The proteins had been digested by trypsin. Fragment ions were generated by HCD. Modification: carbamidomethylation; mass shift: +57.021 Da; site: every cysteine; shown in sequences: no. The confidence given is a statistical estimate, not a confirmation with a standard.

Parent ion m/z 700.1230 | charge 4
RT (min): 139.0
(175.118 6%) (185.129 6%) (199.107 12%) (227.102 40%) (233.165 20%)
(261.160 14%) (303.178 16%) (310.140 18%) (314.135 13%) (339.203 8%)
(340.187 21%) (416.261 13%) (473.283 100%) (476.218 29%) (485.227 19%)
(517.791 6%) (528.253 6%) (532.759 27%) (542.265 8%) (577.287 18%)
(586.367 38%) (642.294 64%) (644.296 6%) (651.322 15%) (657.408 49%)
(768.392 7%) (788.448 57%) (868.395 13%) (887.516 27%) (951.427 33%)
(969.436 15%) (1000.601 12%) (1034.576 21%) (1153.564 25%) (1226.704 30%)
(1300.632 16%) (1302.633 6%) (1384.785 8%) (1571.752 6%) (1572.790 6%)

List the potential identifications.
ARNDANPETLAFIASPEIVMALGLAGR
Confidence in the match: confident

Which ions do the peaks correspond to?
y1 175.118
y3 303.178
y4 416.261
y5 473.283
y6 586.367
y7 657.408
y8 788.448
y9 887.516
y10 1000.601
y12 1226.704
y14 1384.785
b5 528.253
b6 642.294
b8 868.395
b9 969.436
b9^2 485.227
b11 1153.564
b11^2 577.287
b12 1300.632
b15 1571.752
b9-H2O 951.427
b9-H2O^2 476.218
b10-H2O^2 532.759
LA internal 185.129
PE-CO internal 199.107
PE internal 227.102
FI-CO internal 233.165
FI internal 261.160
SPE internal 314.135
PEI internal 340.187

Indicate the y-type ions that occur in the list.
y1, y3, y4, y5, y6, y7, y8, y9, y10, y12 and y14.

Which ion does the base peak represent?
m/z 473.283 corresponds to y5, i.e. the last 5 residues (GLAGR), charge 1+.

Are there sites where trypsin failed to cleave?
The enzyme failed to cut after R2, giving a count of 1.